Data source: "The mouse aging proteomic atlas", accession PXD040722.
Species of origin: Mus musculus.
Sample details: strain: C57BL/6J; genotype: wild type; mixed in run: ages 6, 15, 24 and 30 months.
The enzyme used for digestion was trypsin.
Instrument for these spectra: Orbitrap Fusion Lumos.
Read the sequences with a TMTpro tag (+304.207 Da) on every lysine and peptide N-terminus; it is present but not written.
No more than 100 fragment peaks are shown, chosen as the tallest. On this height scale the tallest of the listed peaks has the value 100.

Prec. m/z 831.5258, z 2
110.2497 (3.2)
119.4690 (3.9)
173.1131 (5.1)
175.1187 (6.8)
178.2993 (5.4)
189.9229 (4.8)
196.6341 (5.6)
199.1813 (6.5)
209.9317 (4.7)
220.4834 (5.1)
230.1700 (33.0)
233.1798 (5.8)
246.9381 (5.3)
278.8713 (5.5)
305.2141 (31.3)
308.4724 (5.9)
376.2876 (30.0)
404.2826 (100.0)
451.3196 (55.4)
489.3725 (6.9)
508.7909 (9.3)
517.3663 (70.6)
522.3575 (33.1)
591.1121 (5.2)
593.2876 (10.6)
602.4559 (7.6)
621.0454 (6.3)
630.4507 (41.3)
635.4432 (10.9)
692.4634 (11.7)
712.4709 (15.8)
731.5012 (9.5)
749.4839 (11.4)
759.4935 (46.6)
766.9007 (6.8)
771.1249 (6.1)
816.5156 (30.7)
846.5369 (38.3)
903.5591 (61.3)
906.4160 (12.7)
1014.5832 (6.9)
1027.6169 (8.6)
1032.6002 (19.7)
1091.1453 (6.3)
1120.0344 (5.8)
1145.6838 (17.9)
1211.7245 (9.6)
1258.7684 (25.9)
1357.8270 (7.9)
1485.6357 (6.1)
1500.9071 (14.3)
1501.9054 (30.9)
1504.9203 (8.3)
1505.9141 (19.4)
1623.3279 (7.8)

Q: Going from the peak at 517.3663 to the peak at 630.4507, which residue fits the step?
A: That is a gap of 113.0844, so it matches leucine or isoleucine (L/I) (residue mass 113.0841).

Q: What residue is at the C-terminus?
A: Lysine (K)

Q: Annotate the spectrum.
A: 451.3196 y(1); 522.3575 y(2); 635.4432 y(3); 692.4634 y(4); 749.4839 y(5); 846.5369 y(6); 903.5591 y(7); 1032.6002 y(8); 1145.6838 y(9); 1258.7684 y(10); 404.2826 b(1); 517.3663 b(2); 630.4507 b(3); 759.4935 b(4); 816.5156 b(5); 1027.6169 b(8); 1211.7245 b(10); 1014.5832 y(8)-H2O; 376.2876 a(1); 489.3725 a(2); 602.4559 a(3); 731.5012 a(4); 305.2141 cleaved tag

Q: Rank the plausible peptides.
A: VLLEGPGGLAK
Confidence: 0.99
Other contenders: none

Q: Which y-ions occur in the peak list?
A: y1, y2, y3, y4, y5, y6, y7, y8, y9 and y10.

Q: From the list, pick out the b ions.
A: b1, b2, b3, b4, b5, b8 and b10.